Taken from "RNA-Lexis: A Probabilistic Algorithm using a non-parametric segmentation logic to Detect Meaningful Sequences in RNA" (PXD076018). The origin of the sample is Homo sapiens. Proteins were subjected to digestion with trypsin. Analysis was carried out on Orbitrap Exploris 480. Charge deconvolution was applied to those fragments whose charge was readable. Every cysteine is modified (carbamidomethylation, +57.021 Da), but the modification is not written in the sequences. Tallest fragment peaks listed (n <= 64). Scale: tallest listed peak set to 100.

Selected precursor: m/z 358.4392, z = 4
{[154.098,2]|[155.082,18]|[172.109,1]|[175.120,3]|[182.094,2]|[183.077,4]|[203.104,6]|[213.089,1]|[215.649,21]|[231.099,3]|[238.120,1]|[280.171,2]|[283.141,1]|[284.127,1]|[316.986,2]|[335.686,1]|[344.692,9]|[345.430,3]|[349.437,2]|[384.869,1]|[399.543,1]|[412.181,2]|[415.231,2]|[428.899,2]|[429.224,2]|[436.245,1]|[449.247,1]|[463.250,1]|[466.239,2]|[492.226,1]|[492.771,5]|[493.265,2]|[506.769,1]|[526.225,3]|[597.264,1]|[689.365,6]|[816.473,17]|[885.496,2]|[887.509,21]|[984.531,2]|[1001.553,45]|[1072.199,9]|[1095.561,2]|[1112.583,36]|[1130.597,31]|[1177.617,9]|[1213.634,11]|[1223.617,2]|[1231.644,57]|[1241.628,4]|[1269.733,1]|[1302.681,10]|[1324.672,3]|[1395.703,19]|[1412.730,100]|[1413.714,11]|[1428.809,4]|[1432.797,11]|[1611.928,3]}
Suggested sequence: QATENAKEEVRR - 99%
Molecular formula: C57H99N21O22
Theoretical neutral mass: 1429.7274 Da
Precursor mass error: +0.2 ppm
Explained intensity: 57%
Organism: Homo sapiens
Stretches of unproven order: V10-R11
Peak identities: y1 175.12, y3++ 215.65, y4++ 280.17, y5++ 344.69, y6 816.47, y7 887.51, y8 1001.55, y9 1130.60, y10 1231.64, y11 1302.68, y5-H2O++ 335.69, y8-NH3 984.53, y8-NH3++ 492.77, y9-H2O 1112.58, y10-H2O 1213.63, b2-H2O 182.09, b2-NH3 183.08, b3-H2O 283.14, b3-NH3 284.13, b4-H2O 412.18, b5-H2O 526.23, b6-H2O 597.26, b9-H2O++ 492.23, a2 172.11, TE-CO internal 203.10, TE-H2O internal 213.09, TE internal 231.10